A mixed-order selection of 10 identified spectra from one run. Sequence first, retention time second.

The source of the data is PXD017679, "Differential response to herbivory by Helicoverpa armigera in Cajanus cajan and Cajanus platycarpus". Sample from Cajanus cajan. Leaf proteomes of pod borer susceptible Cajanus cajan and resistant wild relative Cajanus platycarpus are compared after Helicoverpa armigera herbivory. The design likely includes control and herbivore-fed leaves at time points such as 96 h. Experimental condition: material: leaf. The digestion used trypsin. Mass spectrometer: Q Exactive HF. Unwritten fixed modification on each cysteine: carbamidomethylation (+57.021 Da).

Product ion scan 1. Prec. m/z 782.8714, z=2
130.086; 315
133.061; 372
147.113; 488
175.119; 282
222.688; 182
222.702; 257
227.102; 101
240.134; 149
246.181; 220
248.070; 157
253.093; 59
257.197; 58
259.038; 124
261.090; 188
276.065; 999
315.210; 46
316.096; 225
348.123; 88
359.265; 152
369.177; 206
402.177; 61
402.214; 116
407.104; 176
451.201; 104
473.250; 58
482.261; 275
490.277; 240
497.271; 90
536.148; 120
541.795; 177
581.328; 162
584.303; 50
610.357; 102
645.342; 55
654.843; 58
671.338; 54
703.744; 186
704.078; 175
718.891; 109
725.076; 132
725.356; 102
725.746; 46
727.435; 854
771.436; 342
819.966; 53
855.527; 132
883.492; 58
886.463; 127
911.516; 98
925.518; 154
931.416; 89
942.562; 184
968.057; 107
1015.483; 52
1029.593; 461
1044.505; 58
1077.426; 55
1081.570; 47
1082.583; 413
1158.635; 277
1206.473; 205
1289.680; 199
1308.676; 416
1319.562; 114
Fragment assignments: 147.11 = y(1) +K; 246.18 = y(2) +V; 359.27 = y(3) +L; 727.44 = y(7); 855.53 = y(8) +K; 942.56 = y(9) +S; 1029.59 = y(10) +S; 1158.64 = y(11) +E; 1289.68 = y(12) +M; 645.34 = y(12) 2+; 725.36 = y(13) 2+ +C; 276.07 = b(2) +DC; 407.10 = b(3) +M; 536.15 = b(4) +E; 1077.43 = b(10); 1206.47 = b(11) +E; 1319.56 = b(12) +L; 130.09 = y(1)-NH3; 248.07 = a(2); 240.13 = int(PAA); 261.09 = int(ME); 348.12 = int(MES); 369.18 = int(PAAE); 482.26 = int(PAAEL); 581.33 = int(PAAELV)
Shortlist:
1. DCMESSKPAAELVK (prob. 99%)
RT: 43.1 min

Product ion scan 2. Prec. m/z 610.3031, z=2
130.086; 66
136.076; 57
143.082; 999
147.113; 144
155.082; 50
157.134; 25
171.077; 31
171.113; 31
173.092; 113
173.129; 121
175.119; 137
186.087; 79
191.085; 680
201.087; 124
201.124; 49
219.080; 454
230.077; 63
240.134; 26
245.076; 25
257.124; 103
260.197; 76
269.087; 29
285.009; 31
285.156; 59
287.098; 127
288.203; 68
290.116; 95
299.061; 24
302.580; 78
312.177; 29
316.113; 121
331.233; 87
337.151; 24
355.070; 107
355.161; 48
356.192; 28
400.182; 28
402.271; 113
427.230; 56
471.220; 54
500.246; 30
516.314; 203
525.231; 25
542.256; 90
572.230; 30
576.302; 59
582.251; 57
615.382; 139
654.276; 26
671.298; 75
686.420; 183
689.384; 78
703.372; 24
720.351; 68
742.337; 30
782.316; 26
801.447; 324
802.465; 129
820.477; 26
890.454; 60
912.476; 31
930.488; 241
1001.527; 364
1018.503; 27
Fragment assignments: 147.11 = y(1) +K; 260.20 = y(2) +I; 331.23 = y(3) +A; 402.27 = y(4) +A; 516.31 = y(5) +N; 615.38 = y(6) +V; 686.42 = y(7) +A; 801.45 = y(8) +D; 930.49 = y(9) +E; 1001.53 = y(10) +A; 219.08 = b(2) +SM; 290.12 = b(3) +A; 130.09 = y(1)-NH3; 912.48 = y(9)-H2O; 191.09 = a(2); 143.08 = int(AA); 171.11 = int(AV); 173.09 = int(AE-CO); 186.09 = int(NA); 201.09 = int(AE); 245.08 = int(ED); 257.12 = int(NAA); 285.16 = int(AVN); 316.11 = int(AED); 356.19 = int(AVNA); 400.18 = int(DAVN)
Shortlist:
1. SMAEDAVNAAIK (prob. 99%)
RT: 58.1 min

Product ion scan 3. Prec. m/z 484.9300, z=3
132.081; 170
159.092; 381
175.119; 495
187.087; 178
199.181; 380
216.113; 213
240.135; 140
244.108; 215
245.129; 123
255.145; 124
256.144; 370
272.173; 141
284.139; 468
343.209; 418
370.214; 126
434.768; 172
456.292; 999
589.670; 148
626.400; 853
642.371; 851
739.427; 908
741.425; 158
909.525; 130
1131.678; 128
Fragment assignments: 175.12 = y(1) +R; 272.17 = y(2) +P; 343.21 = y(3) +A; 456.29 = y(4) +I; 642.37 = y(5) +W; 739.43 = y(6) +P; 370.21 = y(6) 2+; 909.53 = y(8) +GL; 244.11 = b(2) +GW; 255.15 = y(2)-NH3; 216.11 = a(2); 256.14 = int(PW-CO); 284.14 = int(PW); 159.09 = imm W
Shortlist:
1. GWVNSGLPWIAPR (prob. 99%)
RT: 96.0 min

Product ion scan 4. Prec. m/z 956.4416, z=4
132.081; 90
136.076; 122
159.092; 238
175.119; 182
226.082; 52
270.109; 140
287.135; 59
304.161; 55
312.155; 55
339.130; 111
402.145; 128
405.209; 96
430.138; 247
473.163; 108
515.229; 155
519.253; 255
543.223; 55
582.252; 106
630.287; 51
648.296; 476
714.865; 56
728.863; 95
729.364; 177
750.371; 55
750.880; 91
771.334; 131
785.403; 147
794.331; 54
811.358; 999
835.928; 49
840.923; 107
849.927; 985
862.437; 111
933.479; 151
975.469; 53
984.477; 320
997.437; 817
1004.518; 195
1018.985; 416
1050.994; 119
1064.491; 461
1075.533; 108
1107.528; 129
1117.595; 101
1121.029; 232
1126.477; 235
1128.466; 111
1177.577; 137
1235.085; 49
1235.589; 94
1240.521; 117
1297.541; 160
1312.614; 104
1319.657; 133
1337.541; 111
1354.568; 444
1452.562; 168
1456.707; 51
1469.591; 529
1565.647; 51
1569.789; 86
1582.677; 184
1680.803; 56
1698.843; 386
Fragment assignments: 175.12 = y(1) +R; 304.16 = y(2) +E; 405.21 = y(3) +T; 519.25 = y(4) +N; 648.30 = y(5) +E; 811.36 = y(6) +Y; 997.44 = y(7) +W; 1126.48 = y(8) +E; 1240.52 = y(9) +N; 1297.54 = y(10) +G; 1354.57 = y(11) +G; 1469.59 = y(12) +D; 1582.68 = y(13) +I; 862.44 = b(9); 933.48 = b(10) +A; 1004.52 = b(11) +A; 1117.60 = b(12) +L; 1319.66 = b(14) +SD; 1456.71 = b(15) +H; 728.86 = b(15) 2+; 1569.79 = b(16) +L; 785.40 = b(16) 2+; 1698.84 = b(17) +E; 849.93 = b(17) 2+; 984.48 = b(20) 2+ +PGD; 1064.49 = b(21) 2+ +C; 1121.03 = b(22) 2+ +I; 1177.58 = b(23) 2+ +I; 1235.09 = b(24) 2+ +D; 287.14 = y(2)-NH3; 794.33 = y(6)-NH3; 1337.54 = y(11)-NH3; 1452.56 = y(12)-NH3; 1565.65 = y(13)-NH3; 840.92 = b(17)-H2O 2+; 975.47 = b(20)-H2O 2+; 270.11 = int(PGD); 312.16 = int(PVD); 430.14 = int(PGDC); 543.22 = int(PGDCI); 136.08 = imm Y; 159.09 = imm W; 1235.59 = b(24) 2+ iso1
Shortlist:
1. AGAPVDHTIAALSDHLEPGDCIIDGGNEWYENTER (prob. 99%)
RT: 91.3 min

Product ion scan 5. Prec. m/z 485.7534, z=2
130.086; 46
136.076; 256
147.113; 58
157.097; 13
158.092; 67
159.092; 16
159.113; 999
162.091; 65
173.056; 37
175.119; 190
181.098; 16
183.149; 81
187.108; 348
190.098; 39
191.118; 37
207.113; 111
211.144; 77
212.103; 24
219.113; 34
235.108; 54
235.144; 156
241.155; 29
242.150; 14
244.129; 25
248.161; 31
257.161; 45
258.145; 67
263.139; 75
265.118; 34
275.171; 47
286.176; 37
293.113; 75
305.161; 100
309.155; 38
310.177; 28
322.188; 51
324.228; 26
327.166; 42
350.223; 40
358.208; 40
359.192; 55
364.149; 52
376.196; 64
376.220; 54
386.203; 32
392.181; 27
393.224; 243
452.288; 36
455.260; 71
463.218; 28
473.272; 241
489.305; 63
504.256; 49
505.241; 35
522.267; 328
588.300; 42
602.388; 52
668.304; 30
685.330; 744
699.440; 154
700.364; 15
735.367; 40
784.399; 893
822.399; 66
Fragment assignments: 175.12 = y(1) +R; 322.19 = y(2) +F; 393.22 = y(3) +A; 522.27 = y(4) +E; 685.33 = y(5) +Y; 784.40 = y(6) +V; 187.11 = b(2) +SV; 286.18 = b(3) +V; 158.09 = y(1)-NH3; 305.16 = y(2)-NH3; 376.20 = y(3)-NH3; 504.26 = y(4)-H2O; 505.24 = y(4)-NH3; 668.30 = y(5)-NH3; 159.11 = a(2); 191.12 = int(AF-CO); 219.11 = int(AF); 235.14 = int(VY-CO); 263.14 = int(VY); 265.12 = int(YE-CO); 293.11 = int(YE); 364.15 = int(YEA); 392.18 = int(VYE); 463.22 = int(VYEA); 136.08 = imm Y
Shortlist:
1. SVVYEAFR (prob. 99%)
RT: 55.9 min

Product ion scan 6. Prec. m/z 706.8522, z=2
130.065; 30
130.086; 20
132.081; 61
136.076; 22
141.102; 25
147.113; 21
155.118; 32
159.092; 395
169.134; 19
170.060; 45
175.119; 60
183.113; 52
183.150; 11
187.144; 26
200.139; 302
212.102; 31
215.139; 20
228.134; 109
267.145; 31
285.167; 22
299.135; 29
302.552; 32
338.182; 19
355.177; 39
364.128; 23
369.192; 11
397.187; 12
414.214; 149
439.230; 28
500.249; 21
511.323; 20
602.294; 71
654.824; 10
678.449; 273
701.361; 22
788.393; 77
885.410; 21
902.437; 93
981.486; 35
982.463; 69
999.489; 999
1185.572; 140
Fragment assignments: 175.12 = y(1) +R; 338.18 = y(2) +Y; 439.23 = y(3) +T; 602.29 = y(4) +Y; 701.36 = y(5) +V; 788.39 = y(6) +S; 902.44 = y(7) +N; 999.49 = y(8) +P; 500.25 = y(8) 2+; 1185.57 = y(9) +W; 228.13 = b(2) +NL; 414.21 = b(3) +W; 885.41 = y(7)-NH3; 981.49 = y(8)-H2O; 982.46 = y(8)-NH3; 397.19 = b(3)-NH3; 200.14 = a(2); 212.10 = int(PN); 299.14 = int(PNS); 136.08 = imm Y; 159.09 = imm W
Shortlist:
1. NLWPNSVYTYR (prob. 99%)
RT: 76.3 min

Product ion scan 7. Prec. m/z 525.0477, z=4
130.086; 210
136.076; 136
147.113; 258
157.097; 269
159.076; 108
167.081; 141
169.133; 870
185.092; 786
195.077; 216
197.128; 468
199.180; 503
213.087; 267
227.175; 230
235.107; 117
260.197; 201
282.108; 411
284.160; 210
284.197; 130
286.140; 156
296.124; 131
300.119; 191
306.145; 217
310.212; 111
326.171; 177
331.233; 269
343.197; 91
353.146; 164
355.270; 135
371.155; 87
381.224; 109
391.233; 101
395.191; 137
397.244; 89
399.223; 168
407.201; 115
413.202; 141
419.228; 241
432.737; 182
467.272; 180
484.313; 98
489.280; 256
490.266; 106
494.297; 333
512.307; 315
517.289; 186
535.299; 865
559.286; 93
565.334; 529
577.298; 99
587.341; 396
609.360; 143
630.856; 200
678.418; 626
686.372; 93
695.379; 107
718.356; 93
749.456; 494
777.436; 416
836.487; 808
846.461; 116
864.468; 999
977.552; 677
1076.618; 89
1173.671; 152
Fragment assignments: 147.11 = y(1) +K; 381.22 = y(3) +PH; 535.30 = y(5) +PG; 777.44 = y(8) +GGK; 864.47 = y(9) +S; 432.74 = y(9) 2+; 977.55 = y(10) +L; 489.28 = y(10) 2+; 1076.62 = y(11) +V; 1173.67 = y(12) +P; 587.34 = y(12) 2+; 630.86 = y(13) 2+ +S; 695.38 = y(14) 2+ +E; 227.18 = b(2) +LI; 284.20 = b(3) +G; 512.31 = b(5) +VE; 609.36 = b(6) +P; 130.09 = y(1)-NH3; 846.46 = y(9)-H2O; 686.37 = y(14)-H2O 2+; 494.30 = b(5)-H2O; 199.18 = a(2); 484.31 = a(5); 284.16 = int(SPV); 286.14 = int(GVE); 310.21 = int(PVL); 326.17 = int(VEP); 397.24 = int(SPVL); 399.22 = int(IGVE); 413.20 = int(PVES)
Shortlist:
1. LIGVEPVESPVLSGGKPGPHK (prob. 99%)
RT: 64.9 min

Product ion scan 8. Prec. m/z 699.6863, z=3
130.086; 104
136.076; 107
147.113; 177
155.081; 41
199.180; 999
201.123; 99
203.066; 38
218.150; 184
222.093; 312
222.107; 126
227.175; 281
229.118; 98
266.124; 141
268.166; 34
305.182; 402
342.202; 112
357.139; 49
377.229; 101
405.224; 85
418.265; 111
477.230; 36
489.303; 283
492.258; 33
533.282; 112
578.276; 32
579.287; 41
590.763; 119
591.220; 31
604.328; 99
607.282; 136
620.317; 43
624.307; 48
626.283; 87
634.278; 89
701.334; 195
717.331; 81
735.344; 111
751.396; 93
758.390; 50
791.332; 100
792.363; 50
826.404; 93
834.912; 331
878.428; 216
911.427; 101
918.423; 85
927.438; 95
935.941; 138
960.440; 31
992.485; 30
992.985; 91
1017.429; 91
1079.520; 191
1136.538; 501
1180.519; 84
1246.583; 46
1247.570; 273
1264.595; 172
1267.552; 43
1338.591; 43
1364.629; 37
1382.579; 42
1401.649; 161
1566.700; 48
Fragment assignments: 147.11 = y(1) +K; 218.15 = y(2) +A; 305.18 = y(3) +S; 418.27 = y(4) +L; 489.30 = y(5) +A; 604.33 = y(6) +D; 751.40 = y(7) +F; 911.43 = y(8) +C; 1079.52 = y(10) +PA; 1136.54 = y(11) +G; 1264.60 = y(12) +Q; 1401.65 = y(13) +H; 701.33 = y(13) 2+; 834.91 = y(16) 2+ +PGL; 878.43 = y(17) 2+ +S; 935.94 = y(18) 2+ +D; 992.49 = y(19) 2+ +L; 227.18 = b(2) +IL; 342.20 = b(3) +D; 130.09 = y(1)-NH3; 201.12 = y(2)-NH3; 1246.58 = y(12)-H2O; 1247.57 = y(12)-NH3; 826.40 = y(16)-NH3 2+; 199.18 = a(2); 155.08 = int(PG); 203.07 = int(DS); 229.12 = int(LD); 266.12 = int(HQ); 268.17 = int(PGL); 357.14 = int(DSPG); 405.22 = int(PGLH); 533.28 = int(PGLHQ); 591.22 = int(PACFD)
Shortlist:
1. ILDSPGLHQGPACFDALSAK (prob. 99%)
RT: 71.5 min

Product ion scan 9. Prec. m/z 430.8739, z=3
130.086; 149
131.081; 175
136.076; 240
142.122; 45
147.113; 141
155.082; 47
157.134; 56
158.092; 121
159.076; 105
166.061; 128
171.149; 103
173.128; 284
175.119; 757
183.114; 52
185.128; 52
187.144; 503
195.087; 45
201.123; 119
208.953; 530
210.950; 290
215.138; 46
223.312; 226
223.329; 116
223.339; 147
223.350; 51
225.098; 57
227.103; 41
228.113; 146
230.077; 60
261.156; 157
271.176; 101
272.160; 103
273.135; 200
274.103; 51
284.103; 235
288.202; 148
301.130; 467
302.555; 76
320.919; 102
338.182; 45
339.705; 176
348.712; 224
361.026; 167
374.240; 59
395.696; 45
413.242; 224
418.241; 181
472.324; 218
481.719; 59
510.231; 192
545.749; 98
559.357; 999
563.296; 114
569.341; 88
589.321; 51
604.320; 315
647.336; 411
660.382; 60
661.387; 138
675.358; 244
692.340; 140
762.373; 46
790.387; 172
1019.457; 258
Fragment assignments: 175.12 = y(1) +R; 418.24 = y(3) +KD; 604.32 = y(4) +W; 675.36 = y(5) +A; 338.18 = y(5) 2+; 790.39 = y(6) +D; 395.70 = y(6) 2+; 481.72 = y(8) 2+ +GD; 1019.46 = y(9) +G; 510.23 = y(9) 2+; 545.75 = y(10) 2+ +A; 201.12 = b(2) +LS; 272.16 = b(3) +A; 158.09 = y(1)-NH3; 183.11 = b(2)-H2O; 173.13 = a(2); 230.08 = int(GGD)
Shortlist:
1. LSAGGDDAWKDR (prob. 99%)
RT: 35.8 min

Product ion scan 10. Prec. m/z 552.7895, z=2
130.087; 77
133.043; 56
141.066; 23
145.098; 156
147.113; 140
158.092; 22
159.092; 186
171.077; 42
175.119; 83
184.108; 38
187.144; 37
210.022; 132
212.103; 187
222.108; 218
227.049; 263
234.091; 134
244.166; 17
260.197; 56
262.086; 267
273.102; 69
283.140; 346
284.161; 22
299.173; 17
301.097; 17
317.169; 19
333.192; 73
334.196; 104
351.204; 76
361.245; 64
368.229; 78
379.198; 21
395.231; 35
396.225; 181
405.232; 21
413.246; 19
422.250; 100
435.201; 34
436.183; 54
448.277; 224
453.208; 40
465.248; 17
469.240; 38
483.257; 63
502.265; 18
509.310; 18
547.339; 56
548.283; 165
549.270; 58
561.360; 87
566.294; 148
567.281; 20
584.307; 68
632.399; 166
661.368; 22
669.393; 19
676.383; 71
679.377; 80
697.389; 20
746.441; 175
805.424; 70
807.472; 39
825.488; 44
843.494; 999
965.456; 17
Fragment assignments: 147.11 = y(1) +K; 260.20 = y(2) +I; 361.25 = y(3) +T; 448.28 = y(4) +S; 561.36 = y(5) +L; 632.40 = y(6) +A; 746.44 = y(7) +N; 843.49 = y(8) +P; 422.25 = y(8) 2+; 502.27 = y(9) 2+ +C; 262.09 = b(2) +TC; 130.09 = y(1)-NH3; 825.49 = y(8)-H2O; 413.25 = y(8)-H2O 2+; 234.09 = a(2); 184.11 = int(PN-CO); 212.10 = int(PN); 283.14 = int(PNA); 299.17 = int(NAL); 396.23 = int(PNAL); 483.26 = int(PNALS); 584.31 = int(PNALST); 133.04 = imm C(cam)
Shortlist:
1. TCPNALSTIK (prob. 99%)
RT: 43.7 min